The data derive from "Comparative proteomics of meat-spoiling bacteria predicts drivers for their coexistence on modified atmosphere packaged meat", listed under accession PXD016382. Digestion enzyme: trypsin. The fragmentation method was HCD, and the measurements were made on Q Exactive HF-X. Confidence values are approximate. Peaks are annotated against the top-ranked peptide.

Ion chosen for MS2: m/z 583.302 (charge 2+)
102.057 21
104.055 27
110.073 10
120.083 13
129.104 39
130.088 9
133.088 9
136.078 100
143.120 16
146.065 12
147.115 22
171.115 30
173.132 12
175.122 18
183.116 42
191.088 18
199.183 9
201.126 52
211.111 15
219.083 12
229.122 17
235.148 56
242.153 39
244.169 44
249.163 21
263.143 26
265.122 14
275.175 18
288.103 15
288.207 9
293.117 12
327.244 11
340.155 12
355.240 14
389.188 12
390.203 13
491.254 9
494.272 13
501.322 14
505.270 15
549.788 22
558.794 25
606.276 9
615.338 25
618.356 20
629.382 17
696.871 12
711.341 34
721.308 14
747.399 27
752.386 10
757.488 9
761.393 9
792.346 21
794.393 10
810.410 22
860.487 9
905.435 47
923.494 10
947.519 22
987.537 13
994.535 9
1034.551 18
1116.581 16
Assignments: y1 (147.12); y5 (505.27); y6 (618.36); y7 (747.40); y8 (860.49); y9 (947.52); y10 (1034.55); b2 (219.08); y1-18 (129.10); y1-17 (130.09); y2-17 (201.13); b3-18 (288.10); a2 (191.09); imm. E (102.06); imm. M (104.06)
Match: MSSLEISEAAK (prob. 99%)
Molecular formula: C48H84N12O19S; Theoretical neutral mass: 1164.5696 Da; Matched intensity: 25%; Bond coverage: 7 of 10; Measured neutral mass: 1164.589 Da
Likely interfering peptide: EVEYIEDDKQNVIR (3+, m/z 583.97): y1 (175.12); b2 (229.12); y2 (288.21); y4 (501.32); y5 (629.38); y8 (987.54); y9 (1116.58)